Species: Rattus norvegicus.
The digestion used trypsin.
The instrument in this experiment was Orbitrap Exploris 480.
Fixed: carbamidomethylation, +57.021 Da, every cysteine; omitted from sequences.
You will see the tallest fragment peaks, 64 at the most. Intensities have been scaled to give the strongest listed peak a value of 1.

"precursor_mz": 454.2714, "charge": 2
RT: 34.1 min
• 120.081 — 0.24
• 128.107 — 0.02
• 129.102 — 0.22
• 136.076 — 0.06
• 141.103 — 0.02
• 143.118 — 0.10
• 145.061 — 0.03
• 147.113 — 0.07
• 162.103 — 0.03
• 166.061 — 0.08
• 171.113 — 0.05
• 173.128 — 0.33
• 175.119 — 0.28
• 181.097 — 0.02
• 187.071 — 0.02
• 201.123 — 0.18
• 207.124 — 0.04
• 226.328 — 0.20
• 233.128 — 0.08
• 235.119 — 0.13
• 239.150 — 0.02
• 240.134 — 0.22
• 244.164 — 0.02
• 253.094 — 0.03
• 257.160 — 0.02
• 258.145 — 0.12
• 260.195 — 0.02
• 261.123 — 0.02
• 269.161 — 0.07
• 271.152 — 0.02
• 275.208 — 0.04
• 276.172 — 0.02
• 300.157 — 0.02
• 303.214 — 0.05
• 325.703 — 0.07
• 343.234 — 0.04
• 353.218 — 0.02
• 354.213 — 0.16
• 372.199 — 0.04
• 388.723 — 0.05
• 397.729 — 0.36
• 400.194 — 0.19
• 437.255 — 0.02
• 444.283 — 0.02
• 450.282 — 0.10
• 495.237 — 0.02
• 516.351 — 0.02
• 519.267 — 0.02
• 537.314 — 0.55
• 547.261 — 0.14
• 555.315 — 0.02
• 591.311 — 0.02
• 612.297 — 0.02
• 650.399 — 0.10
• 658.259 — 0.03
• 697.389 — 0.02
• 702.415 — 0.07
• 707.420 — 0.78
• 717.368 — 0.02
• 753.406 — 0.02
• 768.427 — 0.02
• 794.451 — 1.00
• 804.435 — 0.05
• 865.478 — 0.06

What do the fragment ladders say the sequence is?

A precursor at m/z 454.2714 with charge 2+ means a neutral mass of 906.528 Da.

y series | from C-terminus | start H2O + H+ (19.018):
y1 175.119: +156.101 = R
y2 303.214: +128.095 = K
y3 450.282: +147.068 = F
y4 537.314: +87.032 = S
y5 650.399: +113.085 = L/I
y6 707.420: +57.021 = G
y7 794.451: +87.031 = S
Spacing between the final y ion and MH+: 113.08 = L/I

b series, N-terminal end first, starting from the mass of a proton (1.007):
b2 201.123: +200.116 = a gap, perhaps L/I + S, or T + V
b3 258.145: +57.022 = G

Record: peptide LSGLSFKR, matched; mass 906.529 Da, calculated. Note that the steps do not separate L from I.

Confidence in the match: 99%
Interpreted peaks:
mz,ion
120.081,immonium F
143.118,int(GL-CO)
145.061,int(SG)
171.113,int(GL)
173.128,a2
175.119,y1
201.123,b2
240.134,b3-H2O
258.145,b3
269.161,y4++
276.172,int(FK)
303.214,y2
325.703,y5++
353.218,b4-H2O
354.213,y6++
388.723,y7-H2O++
397.729,y7++
450.282,y3
537.314,y4
650.399,y5
707.420,y6
794.451,y7
Probably mixed in: RNEFLGELQKK/3 at m/z 454.59, with y1 147.113, b2 271.152, y2 275.208, b3 400.194, y4 516.351, b4 547.261, y6 702.415, b6 717.368